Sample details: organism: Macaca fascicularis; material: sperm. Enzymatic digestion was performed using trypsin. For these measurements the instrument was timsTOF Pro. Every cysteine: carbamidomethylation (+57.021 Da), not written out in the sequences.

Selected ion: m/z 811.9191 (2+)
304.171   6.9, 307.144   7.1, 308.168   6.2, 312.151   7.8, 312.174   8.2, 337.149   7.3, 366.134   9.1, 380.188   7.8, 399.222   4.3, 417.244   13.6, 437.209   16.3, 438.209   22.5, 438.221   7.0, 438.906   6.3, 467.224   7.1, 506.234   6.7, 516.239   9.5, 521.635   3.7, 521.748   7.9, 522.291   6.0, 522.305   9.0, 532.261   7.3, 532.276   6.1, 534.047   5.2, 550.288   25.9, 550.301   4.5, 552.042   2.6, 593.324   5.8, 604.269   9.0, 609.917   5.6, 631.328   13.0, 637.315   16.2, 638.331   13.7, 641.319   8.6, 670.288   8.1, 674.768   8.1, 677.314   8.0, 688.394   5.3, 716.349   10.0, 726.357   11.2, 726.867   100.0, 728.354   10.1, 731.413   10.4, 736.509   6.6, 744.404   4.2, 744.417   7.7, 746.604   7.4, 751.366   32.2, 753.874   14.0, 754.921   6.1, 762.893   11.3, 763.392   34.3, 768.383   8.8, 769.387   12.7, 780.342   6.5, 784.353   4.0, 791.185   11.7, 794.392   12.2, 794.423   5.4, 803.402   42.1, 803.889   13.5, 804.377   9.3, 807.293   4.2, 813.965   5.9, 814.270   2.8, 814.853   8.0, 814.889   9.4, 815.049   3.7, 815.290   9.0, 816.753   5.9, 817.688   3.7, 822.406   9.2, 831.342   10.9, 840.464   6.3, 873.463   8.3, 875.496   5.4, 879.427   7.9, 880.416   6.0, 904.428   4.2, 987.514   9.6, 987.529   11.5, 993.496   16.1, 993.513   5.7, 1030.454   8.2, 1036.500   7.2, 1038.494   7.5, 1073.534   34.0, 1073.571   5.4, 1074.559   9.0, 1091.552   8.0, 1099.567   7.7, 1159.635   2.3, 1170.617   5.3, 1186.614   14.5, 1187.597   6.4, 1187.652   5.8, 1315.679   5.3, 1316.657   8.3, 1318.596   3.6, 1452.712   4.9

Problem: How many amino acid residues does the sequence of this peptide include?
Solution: The peptide is 14 residues long.

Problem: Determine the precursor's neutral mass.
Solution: 1621.824 Da, which is the difference m/z − 1.00728 multiplied by 2.

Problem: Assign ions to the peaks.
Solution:
m/z 417.244: y_3 +LER
m/z 532.276: y_4 +D
m/z 631.328: y_5 +V
m/z 744.417: y_6 +L
m/z 1073.571: y_9 +SNQ
m/z 1186.614: y_10 +L
m/z 1315.679: y_11 +E
m/z 1452.712: y_12 +H
m/z 726.867: y_12^2
m/z 308.168: b_3 +VAH
m/z 437.209: b_4 +E
m/z 550.301: b_5 +L
m/z 637.315: b_6 +S
m/z 751.366: b_7 +N
m/z 879.427: b_8 +Q
m/z 753.874: y_13-NH3^2
m/z 1074.559: b_10-NH3
m/z 716.349: b_13-NH3^2
m/z 803.402: parent-NH3^2
m/z 380.188: int HEL
m/z 467.224: int HELS

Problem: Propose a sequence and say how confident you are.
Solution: VAHELSNQLVDLER 99%

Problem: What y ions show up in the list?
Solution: y3, y4, y5, y6, y9, y10, y11 and y12.

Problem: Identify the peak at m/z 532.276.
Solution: For m/z 532.276, the assignment is y_4: the last 4 residues (DLER), charge 1+.

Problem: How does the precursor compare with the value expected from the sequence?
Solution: Calculated m/z 811.9285 implies an error of -11.5 ppm.

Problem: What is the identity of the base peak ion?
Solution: The ion at m/z 726.867 is y_12^2, corresponding to the last 12 residues (HELSNQLVDLER), charge 2+.